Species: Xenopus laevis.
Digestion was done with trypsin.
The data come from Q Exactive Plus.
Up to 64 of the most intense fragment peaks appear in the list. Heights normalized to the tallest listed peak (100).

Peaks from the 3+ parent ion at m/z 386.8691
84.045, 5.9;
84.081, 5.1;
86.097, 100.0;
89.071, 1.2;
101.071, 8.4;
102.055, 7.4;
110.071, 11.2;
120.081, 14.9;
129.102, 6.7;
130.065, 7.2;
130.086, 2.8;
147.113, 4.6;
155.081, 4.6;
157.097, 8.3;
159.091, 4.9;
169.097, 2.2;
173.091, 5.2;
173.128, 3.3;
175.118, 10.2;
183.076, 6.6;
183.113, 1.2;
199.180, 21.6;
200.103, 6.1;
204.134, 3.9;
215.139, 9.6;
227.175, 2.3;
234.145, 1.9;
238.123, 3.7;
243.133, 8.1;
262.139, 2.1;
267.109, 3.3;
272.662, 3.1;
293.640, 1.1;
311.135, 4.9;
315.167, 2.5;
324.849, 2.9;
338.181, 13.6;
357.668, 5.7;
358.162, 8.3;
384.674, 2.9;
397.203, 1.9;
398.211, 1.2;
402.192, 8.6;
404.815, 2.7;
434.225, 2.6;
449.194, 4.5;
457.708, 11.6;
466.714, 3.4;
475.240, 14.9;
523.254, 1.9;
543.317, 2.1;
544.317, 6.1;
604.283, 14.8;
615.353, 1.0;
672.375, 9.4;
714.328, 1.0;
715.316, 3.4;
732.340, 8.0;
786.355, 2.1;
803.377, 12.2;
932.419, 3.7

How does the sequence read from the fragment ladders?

For the precursor at m/z 386.8691 in charge state 3+, the neutral mass is 1157.585 Da.

y ions read from the C-terminal end; the starting point is water plus a proton (19.018):
y1 175.118: +156.100 = R
y2 338.181: +163.063 = Y
y3 475.240: +137.059 = H
y4 604.283: +129.043 = E
y5 732.340: +128.057 = Q
y6 803.377: +71.037 = A
y7 932.419: +129.042 = E
From the last y ion to the intact peptide (MH+): 226.17 = tentatively L/I + L/I

From these steps alone: <226.17>EAQEHYR.

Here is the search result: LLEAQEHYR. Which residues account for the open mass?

LL accounts for the 226.17 gap (calc. 226.168).
Total: 1157.583 Da calculated, 1157.585 Da from the precursor.

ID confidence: confident
Assigned peaks:
y1	175.118
y2	338.181
y3	475.240
y3^2+	238.123
y4	604.283
y5	732.340
y6	803.377
y6^2+	402.192
y7	932.419
y7^2+	466.714
y8^2+	523.254
b2	227.175
y4-H2O^2+	293.640
y5-H2O	714.328
y5-NH3	715.316
y5-H2O^2+	357.668
y5-NH3^2+	358.162
y6-NH3	786.355
y7-H2O^2+	457.708
a2	199.180
int(AQ)	200.103
int(LE-CO)	215.139
int(LE)	243.133
int(EH)	267.109
imm(E-H2O)	84.045
imm(L/I)	86.097
imm(Q)	101.071
imm(E)	102.055
imm(H)	110.071